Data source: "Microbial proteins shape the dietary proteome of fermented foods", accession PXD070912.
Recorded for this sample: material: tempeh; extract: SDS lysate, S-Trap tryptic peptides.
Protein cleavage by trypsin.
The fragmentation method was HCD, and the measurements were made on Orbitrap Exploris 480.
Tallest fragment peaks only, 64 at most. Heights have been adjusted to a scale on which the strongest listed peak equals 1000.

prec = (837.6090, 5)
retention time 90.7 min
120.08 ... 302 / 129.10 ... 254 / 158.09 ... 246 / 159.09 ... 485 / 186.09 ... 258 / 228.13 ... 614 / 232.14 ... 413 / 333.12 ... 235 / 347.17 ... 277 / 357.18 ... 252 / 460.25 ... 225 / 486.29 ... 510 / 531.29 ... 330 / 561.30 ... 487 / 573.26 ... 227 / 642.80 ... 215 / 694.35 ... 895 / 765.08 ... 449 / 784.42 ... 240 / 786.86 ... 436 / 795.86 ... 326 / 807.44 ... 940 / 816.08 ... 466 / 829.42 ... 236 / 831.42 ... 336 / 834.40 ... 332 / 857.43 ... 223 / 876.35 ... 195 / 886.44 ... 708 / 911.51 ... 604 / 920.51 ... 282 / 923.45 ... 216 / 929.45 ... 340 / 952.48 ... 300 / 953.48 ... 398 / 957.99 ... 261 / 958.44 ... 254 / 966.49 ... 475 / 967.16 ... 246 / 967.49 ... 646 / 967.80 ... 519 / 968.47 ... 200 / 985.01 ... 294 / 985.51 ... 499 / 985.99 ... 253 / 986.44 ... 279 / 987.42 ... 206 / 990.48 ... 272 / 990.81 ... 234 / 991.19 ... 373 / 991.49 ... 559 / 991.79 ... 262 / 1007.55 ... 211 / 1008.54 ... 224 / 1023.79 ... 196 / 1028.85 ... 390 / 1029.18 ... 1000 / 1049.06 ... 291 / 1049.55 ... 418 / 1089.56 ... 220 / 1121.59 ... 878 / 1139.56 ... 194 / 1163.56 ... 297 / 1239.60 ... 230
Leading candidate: LNEC(cam)QLNNLNALEPDHRVESEGGLIQTWNSQHPELK as its M+1 isotope
Conf.: less likely
Alternatives: LNEC(cam)QLNNLNALEPDHRVESEGGLIQ(deam)TWNSQHPELK (less likely); LNEC(cam)QLNNLNALEPDHRVESEGGLIQTWN(deam)SQHPELK (less likely); LNEC(cam)QLNNLN(deam)ALEPDHRVESEGGLIQTWNSQHPELK (less likely)
Measured neutral mass: 4183.009 Da (M+1 peak)
Labelled peaks (first sequence): y1-H2O = 129.10, W immonium = 159.09, b2 = 228.13, b3 = 357.18, y4 = 486.29, y23+++ = 886.44, y24+++ = 929.45, y8 = 952.48, y17-H2O++ = 953.48, a8 = 958.44, y25+++ = 967.16, y25+++ iso1 = 967.49, b8 = 986.44, y27+++ = 1028.85, y27+++ iso1 = 1029.18, y10 = 1239.60